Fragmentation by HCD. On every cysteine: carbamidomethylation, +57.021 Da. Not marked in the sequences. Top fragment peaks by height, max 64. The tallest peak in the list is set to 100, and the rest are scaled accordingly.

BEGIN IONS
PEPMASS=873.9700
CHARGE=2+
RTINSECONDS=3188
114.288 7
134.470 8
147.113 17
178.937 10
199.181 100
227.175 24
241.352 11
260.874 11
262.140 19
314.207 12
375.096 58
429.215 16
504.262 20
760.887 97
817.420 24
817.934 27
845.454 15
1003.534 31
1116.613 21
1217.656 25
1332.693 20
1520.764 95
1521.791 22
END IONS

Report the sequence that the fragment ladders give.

Neutral precursor mass: 1745.925 Da, from m/z 873.9700 at charge 2+.

y ions, from the C-terminus, starting at water plus a proton (19.018):
y1 147.113: +128.095 = K
y2 262.140: +115.027 = D
y4 504.262: +242.122 = a gap that could be E + L/I, or K + N
y? 1003.534: +499.272 = a gap, not read here
y? 1116.613: +113.079 = L/I
y? 1217.656: +101.043 = T
y? 1332.693: +115.037 = D
y? 1520.764: +188.071 = a gap that could be G + M, or S + T
Last y ion to whole peptide (MH+): 226.17 = tentatively L/I + L/I

b series | from N-terminus | start H+ (1.007):
b2 227.175: +226.168 = tentatively L/I + L/I
b3 314.207: +87.032 = S

Given the precursor mass, the b ion at 314.207 and the y ion at 1332.693 break bonds that are 101.04 apart: T

Sequence with mass gaps: {226.168}STDTL{499.272}{242.122}DK. L is written for L/I.

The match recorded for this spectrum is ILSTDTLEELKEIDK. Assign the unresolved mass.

226.168 Da is IL, whose residues add up to 226.168.
499.272 Da is EELK, whose residues add up to 499.264.
242.122 Da is EI, whose residues add up to 242.127.
Total: 1745.930 Da calculated, 1745.925 Da from the precursor.

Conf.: 0.99
Identified fragments:
mz,ion
147.113,y1
262.140,y2
504.262,y4
1003.534,y8
1116.613,y9
1217.656,y10
1332.693,y11
1520.764,y13
760.887,y13++
817.420,y14++
227.175,b2
314.207,b3
199.181,a2